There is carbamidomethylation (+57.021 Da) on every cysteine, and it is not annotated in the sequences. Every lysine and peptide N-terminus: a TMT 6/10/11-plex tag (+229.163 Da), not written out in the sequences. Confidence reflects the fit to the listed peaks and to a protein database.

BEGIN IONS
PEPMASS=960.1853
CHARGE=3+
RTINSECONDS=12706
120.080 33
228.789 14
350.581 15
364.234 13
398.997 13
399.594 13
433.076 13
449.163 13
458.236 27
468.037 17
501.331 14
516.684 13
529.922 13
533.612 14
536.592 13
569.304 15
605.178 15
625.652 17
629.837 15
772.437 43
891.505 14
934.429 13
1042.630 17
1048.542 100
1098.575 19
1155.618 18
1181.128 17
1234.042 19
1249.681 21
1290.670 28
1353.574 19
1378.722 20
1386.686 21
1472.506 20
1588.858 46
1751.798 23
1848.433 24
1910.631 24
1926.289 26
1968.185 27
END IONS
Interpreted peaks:
- y4, 458.236
- y11, 1249.681
- y12, 1378.722
- y14, 1588.858
- b6, 772.437
- b8, 1048.542
- b10, 1290.670
- IIH internal, 364.234
- DGFE internal, 449.163
- F immonium, 120.080
Best hit: IVASDGFEIEPIEVESLIIHPGER
Reliability: tentative
Close rivals: IVASDGFELEPIEVESLIIHPGER (tentative)
I/L variants: identical fragment masses.
Observed mass: 2877.534 Da

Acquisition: Organism(s): Mytilus galloprovincialis. Experimental condition: run type: fraction series; material: gills; mixed conditions: control, solvent control (acetone) and TDCPP 10 µg/L at 7 and 28 days; extract: high pH reversed-phase peptide fraction; fraction: fraction 4. Digestion protease: trypsin. Data acquired on LTQ Orbitrap Elite.